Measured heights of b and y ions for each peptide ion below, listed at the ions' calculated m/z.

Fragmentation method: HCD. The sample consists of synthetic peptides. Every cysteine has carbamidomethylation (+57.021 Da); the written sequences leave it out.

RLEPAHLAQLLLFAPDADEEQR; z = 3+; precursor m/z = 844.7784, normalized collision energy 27
175.1190 7 y1
303.1775 6 y2
352.6956 12 b6^2
409.2376 5 b7^2
444.7561 13 b8^2
480.2069 14 y8^2
508.7854 89 b9^2
515.7255 7 y9^2
561.2627 7 y4
565.3275 100 b10^2
621.8695 89 b11^2
678.4115 52 b12^2
747.3268 13 y6
751.9457 16 b13^2
787.4643 9 b14^2
888.5050 7 b8
959.4065 98 y8
1030.4436 42 y9
1177.5120 45 y10
1290.5961 19 y11
1403.6802 9 y12

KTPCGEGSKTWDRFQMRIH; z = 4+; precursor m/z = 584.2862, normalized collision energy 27
156.0768 20 y1
230.1499 7 b2
494.2689 4 y7^2
550.9280 2 b14^3
554.6158 8 y13^3
644.8220 5 y9^2
669.9807 3 y16^3
695.3459 12 y10^2
702.3317 100 y17^3
727.0227 2 b18^3
736.0142 28 y18^3
759.3934 3 y11^2
831.4201 2 y13^2
831.4294 2 y6
924.4521 7 y15^2
1004.4675 4 y16^2
1102.5575 2 y8

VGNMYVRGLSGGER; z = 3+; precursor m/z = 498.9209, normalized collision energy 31
136.0737 3 immonium Y
157.0972 7 b2
175.1190 9 y1
253.1219 1 y5^2
271.1401 7 b3
361.1830 1 y3
402.1806 1 b4
416.2252 3 y8^2
418.2045 3 y4
465.7594 12 y9^2
505.2365 6 y5
539.2791 1 b10^2
547.2911 33 y10^2
565.2439 1 b5
596.3006 1 b12^2
612.8113 22 y11^2
618.3206 3 y6
660.8219 1 b13^2
669.8328 35 y12^2
675.3420 5 y7
698.3435 100 y13^2
831.4431 1 y8
877.4349 1 b8
1077.5510 1 b10

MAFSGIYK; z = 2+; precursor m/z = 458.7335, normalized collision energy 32
147.1128 16 y1
203.0849 43 b2
310.1761 74 y2
350.1533 5 b3
357.6947 1 y6^2
393.2133 2 y7^2
423.2602 7 y3
437.1853 2 b4
480.2816 22 y4
494.2068 1 b5
567.3137 53 y5
714.3821 100 y6
785.4192 91 y7

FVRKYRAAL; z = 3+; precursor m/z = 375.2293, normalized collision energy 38
132.1019 41 y1
203.1390 9 y2
247.1441 6 b2
361.2214 6 y6^2
403.2452 14 b3
425.7560 44 b6^2
430.2773 17 y4
439.2720 32 y7^2
461.2745 17 b7^2
488.8062 100 y8^2
496.7931 6 b8^2
531.3401 6 b4
593.3406 31 y5
694.4035 5 b5
721.4355 42 y6

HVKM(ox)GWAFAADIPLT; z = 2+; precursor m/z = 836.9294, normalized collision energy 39
120.0655 9 y1
233.1496 48 y2
237.1346 83 b2
330.2024 100 y3
365.2296 10 b3
413.7051 16 b7^2
443.2864 3 y4
487.2393 15 b8^2
512.2650 4 b4
522.7578 10 b9^2
558.2764 4 b10^2
569.2864 6 b5
615.7899 22 b11^2
755.3657 10 b6
826.4028 15 b7
973.4713 5 b8
1044.5084 5 b9
1115.5455 2 b10
1230.5724 13 b11
1343.6565 2 b12

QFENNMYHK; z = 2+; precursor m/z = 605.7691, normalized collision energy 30
147.1128 62 y1
276.1343 9 b2
284.1717 83 y2
403.6843 11 y6^2
447.2350 49 y3
532.7164 31 b8^2
541.7398 11 y8^2
578.2755 31 y4
692.3185 41 y5
806.3614 63 y6
935.4040 100 y7
1064.4254 11 b8
1082.4724 20 y8

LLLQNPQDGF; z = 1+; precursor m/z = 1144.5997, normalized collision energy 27
227.1754 5 b2
340.2595 3 b3
466.1932 4 y4
468.3181 5 b4
563.2460 100 y5
582.3610 12 b5
677.2889 23 y6
679.4138 3 b6
805.3475 5 y7
807.4723 3 b7
918.4316 4 y8
922.4993 6 b8
979.5208 4 b9

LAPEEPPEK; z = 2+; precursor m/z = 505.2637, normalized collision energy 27
147.1128 1 y1
185.1284 5 b2
373.2082 1 y3
413.2031 100 y7^2
448.7216 3 y8^2
470.2609 5 y4
599.3035 3 y5
728.3461 3 y6
825.3989 15 y7
896.4360 1 y8

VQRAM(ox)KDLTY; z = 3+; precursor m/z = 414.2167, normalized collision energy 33
182.0812 100 y1
192.6213 4 b3^2
228.1343 5 b2
283.1288 37 y2
384.2354 9 b3
423.2185 26 b7^2
455.2725 5 b4
479.7606 13 b8^2
507.2579 15 y8^2
530.2844 20 b9^2
571.2872 35 y9^2
602.3079 9 b5
845.4298 8 b7

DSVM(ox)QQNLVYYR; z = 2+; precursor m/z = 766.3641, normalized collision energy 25
175.1190 16 y1
203.0663 4 b2
302.1347 16 b3
338.1823 38 y2
449.1701 22 b4
478.2534 1 y7^2
501.2456 100 y3
542.2827 2 y8^2
577.2286 7 b5
600.3140 37 y4
615.8004 50 y9^2
665.3347 16 y10^2
705.2872 6 b6
708.8506 1 y11^2
713.3981 15 y5
819.3301 4 b7
827.4410 33 y6
932.4142 13 b8
955.4996 32 y7
1031.4827 11 b9
1083.5582 38 y8
1194.5459 3 b10
1230.5936 18 y9
1329.6620 1 y10
1357.6093 1 b11

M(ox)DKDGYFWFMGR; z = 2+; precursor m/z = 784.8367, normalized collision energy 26
232.1404 14 y2
263.0696 13 b2
363.1809 11 y3
391.1646 10 b3
506.1915 30 b4
510.2493 44 y4
653.8055 95 y10^2
696.3286 44 y5
711.3190 13 y11^2
726.2763 16 b6
843.3970 69 y6
1063.4818 71 y8
1178.5088 100 y9

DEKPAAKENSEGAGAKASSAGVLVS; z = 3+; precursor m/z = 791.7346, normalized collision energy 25
106.0499 1 y1
205.1183 33 y2
245.0768 2 b2
318.2024 6 y3
373.1718 4 b3
492.2433 1 b9^2
535.7593 1 b10^2
541.2617 1 b5
600.2806 5 b11^2
612.2988 2 b6
628.7913 2 b12^2
652.3463 1 y15^2
664.3099 5 b13^2
692.8206 2 b14^2
728.3392 6 b15^2
740.3937 1 b7
792.3867 52 b16^2
827.9052 5 b17^2
869.4363 1 b8
871.4212 4 b18^2
914.9372 2 b19^2
950.4557 5 b20^2
978.9665 21 b21^2
1001.0160 7 y22^2
1028.5007 100 b22^2
1085.0427 92 b23^2
1199.5538 1 b11

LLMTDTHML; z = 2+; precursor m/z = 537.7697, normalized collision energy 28
132.1019 30 y1
227.1754 53 b2
400.2013 10 y3
501.2490 14 y4
616.2759 13 y5
717.3236 37 y6
848.3641 100 y7
961.4482 20 y8